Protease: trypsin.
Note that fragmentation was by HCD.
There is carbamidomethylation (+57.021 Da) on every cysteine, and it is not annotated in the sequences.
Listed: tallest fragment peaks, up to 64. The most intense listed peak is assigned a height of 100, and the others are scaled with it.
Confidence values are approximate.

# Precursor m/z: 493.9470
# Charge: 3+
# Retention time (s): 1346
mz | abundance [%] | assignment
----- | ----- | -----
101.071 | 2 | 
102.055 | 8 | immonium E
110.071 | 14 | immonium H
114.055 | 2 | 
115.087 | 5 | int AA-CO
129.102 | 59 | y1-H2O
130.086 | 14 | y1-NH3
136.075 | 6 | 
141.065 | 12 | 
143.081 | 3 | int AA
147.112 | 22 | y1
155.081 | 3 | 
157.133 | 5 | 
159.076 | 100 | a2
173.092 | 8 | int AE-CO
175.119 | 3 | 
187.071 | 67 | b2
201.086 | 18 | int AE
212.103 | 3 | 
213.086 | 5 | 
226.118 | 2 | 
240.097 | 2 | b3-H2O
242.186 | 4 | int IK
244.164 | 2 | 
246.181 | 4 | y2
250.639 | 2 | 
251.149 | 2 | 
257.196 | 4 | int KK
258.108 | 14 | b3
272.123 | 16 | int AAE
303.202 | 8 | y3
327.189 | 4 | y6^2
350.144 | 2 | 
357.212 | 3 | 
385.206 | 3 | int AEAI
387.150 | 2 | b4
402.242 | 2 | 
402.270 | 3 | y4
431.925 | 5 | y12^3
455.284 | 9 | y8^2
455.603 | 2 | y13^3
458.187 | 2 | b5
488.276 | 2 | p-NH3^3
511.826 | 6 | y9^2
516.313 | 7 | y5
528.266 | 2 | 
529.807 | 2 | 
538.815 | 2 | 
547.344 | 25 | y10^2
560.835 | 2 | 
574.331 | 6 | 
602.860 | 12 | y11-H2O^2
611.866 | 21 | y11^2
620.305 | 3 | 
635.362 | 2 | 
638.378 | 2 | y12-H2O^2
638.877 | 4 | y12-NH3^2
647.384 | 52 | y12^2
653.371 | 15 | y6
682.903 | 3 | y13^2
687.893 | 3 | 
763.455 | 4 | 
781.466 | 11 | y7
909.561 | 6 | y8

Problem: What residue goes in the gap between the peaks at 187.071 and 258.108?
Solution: The separation is 71.037, consistent with alanine (A) at residue mass 71.037.

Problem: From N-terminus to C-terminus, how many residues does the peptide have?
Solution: Peptide length = 14 residues.

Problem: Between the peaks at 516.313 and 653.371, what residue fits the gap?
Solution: The match is histidine (H): gap 137.058, residue mass 137.059.

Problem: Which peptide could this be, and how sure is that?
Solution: {"DAAEAIKKHNVGVK": 0.99}